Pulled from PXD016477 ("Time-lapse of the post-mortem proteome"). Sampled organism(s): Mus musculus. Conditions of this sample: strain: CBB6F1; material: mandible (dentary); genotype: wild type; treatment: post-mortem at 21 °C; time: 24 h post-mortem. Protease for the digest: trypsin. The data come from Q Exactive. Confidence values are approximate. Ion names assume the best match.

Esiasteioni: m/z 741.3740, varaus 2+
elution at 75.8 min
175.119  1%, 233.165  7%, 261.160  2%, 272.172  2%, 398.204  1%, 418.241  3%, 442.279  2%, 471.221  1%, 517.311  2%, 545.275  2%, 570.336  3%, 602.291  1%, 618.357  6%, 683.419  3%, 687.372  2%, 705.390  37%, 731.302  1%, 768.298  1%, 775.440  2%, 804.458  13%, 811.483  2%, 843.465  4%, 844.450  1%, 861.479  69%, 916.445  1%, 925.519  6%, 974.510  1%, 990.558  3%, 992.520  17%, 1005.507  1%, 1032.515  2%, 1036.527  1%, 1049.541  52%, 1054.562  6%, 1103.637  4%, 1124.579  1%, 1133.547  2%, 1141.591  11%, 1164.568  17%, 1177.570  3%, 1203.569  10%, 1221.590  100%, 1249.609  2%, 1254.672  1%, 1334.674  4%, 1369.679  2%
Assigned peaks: 175.119 = y1 +R | 418.241 = y4 +TAA | 517.311 = y5 +V | 618.357 = y6 +T | 705.390 = y7 +S | 804.458 = y8 +V | 861.479 = y9 +G | 992.520 = y10 +M | 1049.541 = y11 +G | 1164.568 = y12 +D | 1221.590 = y13 +G | 1334.674 = y14 +L | 261.160 = b2 +FL | 687.372 = y7-H2O | 843.465 = y9-H2O | 844.450 = y9-NH3 | 974.510 = y10-H2O | 1032.515 = y11-NH3 | 1203.569 = y13-H2O | 602.291 = y13-H2O²⁺ | 233.165 = a2
Proposed peptide: FLGDGMGVSTVTAAR 0.99
Modified residues: none | Chemical formula: C63H104N18O21S | Monoisotopic mass: 1480.7344 Da | Precursor error: -0.7 ppm | Matched intensity: 85% | Measured neutral mass: 1480.733 Da | Order taken from the database: T12-A14